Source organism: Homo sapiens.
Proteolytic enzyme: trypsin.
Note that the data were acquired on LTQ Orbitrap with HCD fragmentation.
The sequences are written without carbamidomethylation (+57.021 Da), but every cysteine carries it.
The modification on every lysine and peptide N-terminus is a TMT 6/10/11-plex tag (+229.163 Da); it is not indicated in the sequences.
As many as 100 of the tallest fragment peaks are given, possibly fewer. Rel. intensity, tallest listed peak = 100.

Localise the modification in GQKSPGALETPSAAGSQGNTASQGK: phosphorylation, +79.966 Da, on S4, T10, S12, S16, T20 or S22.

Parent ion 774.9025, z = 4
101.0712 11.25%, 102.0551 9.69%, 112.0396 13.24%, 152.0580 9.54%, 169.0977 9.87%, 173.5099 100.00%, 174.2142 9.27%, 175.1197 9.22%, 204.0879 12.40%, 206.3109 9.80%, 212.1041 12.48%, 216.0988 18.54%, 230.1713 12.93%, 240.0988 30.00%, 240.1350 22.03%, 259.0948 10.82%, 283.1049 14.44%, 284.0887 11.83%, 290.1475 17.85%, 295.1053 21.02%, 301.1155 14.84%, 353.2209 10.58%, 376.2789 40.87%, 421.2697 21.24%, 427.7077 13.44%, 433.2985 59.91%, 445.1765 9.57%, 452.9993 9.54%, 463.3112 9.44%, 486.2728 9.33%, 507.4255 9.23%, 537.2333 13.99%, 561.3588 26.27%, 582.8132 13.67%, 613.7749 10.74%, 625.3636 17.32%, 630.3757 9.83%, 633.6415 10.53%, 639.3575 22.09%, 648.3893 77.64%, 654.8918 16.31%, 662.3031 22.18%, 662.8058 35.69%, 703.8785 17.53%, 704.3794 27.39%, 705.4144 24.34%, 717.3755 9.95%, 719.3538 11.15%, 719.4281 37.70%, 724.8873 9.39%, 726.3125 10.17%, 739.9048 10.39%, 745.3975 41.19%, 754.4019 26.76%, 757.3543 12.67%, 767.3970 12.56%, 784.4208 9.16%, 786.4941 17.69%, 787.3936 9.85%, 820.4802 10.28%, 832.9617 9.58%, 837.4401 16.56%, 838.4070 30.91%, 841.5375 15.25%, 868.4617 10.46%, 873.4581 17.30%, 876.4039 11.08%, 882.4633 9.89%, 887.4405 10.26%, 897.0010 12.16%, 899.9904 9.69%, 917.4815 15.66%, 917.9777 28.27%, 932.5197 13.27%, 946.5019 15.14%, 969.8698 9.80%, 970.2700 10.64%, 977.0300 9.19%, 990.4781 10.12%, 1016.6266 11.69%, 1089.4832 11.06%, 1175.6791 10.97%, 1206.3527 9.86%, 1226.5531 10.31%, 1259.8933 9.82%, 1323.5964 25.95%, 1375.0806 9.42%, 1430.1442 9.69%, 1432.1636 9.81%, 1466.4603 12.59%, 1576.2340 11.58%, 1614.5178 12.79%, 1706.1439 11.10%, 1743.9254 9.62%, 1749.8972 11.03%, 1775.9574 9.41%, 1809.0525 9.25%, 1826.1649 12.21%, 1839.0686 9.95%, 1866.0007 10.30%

Ion evidence (b7++ at 582.8132, b8++ at 639.3575 and b9++ at 703.8785) fits S4, not T10. The signal assigned to b8++ at 639.3575, b9++ at 703.8785 and b10++ at 754.4019 is compatible with S4 and not with S12. Evidence: b8++ at 639.3575, b9++ at 703.8785 and b10++ at 754.4019. Fits S4. Does not fit S16. The answer is S4, corresponding to GQKS[Phospho]PGALETPSAAGSQGNTASQGK.

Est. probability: 99%
Matched peaks: 376.2789 -> y1, 433.2985 -> y2, 561.3588 -> y3, 648.3893 -> y4, 719.4281 -> y5, 820.4802 -> y6, 582.8132 -> b7++, 639.3575 -> b8++, 703.8785 -> b9++, 754.4019 -> b10++, 917.4815 -> b14++, 630.3757 -> y4-H2O, 841.5375 -> b4-H3PO4, 421.2697 -> b4-H3PO4++, 654.8918 -> b9-H3PO4++, 705.4144 -> b10-H3PO4++, 745.3975 -> b10-H2O++, 837.4401 -> b12-H2O++, 873.4581 -> b13-NH3++, 897.0010 -> b15-H3PO4++, 216.0988 -> int AGS, 101.0712 -> imm(Q), 102.0551 -> imm(E), 230.1713 -> whole tag, 704.3794 -> b9++ isotope, 917.9777 -> b14++ isotope